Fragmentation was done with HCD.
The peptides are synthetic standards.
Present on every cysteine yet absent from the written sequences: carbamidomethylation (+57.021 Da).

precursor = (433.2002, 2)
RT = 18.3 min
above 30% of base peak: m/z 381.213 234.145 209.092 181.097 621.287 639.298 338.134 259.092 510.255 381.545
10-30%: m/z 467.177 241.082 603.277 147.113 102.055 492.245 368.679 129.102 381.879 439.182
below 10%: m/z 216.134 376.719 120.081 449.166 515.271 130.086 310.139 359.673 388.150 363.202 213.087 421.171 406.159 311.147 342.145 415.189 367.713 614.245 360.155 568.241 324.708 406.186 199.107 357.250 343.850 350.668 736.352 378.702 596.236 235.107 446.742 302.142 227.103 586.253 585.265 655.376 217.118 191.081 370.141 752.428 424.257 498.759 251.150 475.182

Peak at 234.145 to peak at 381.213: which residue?
That is a gap of 147.068, so it matches phenylalanine (F) (residue mass 147.068).

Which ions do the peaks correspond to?
m/z 147.113: y1
m/z 234.145: y2
m/z 381.213: y3
m/z 510.255: y4
m/z 639.298: y5
m/z 736.352: y6
m/z 368.679: y6 2+
m/z 227.103: b2
m/z 129.102: y1-H2O
m/z 130.086: y1-NH3
m/z 216.134: y2-H2O
m/z 217.118: y2-NH3
m/z 363.202: y3-H2O
m/z 492.245: y4-H2O
m/z 621.287: y5-H2O
m/z 311.147: y5-H2O 2+
m/z 359.673: y6-H2O 2+
m/z 209.092: b2-H2O
m/z 338.134: b3-H2O
m/z 467.177: b4-H2O
m/z 614.245: b5-H2O
m/z 102.055: a1
m/z 199.107: a2
m/z 235.107: int(FS)
m/z 241.082: int(EE-H2O)
m/z 259.092: int(EE)
m/z 388.150: int(EEF-H2O)
m/z 406.159: int(EEF)
m/z 120.081: imm(F)

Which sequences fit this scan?
EPEEFSK
Confidence: 99%
Not ruled out: -

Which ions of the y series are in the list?
y1, y2, y3, y4, y5 and y6.

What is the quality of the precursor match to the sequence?
theoretical_mz=433.2005; error=-0.8 ppm.

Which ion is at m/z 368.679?
The ion y6 2+ accounts for m/z 368.679: the last 6 residues (PEEFSK), charge 2+.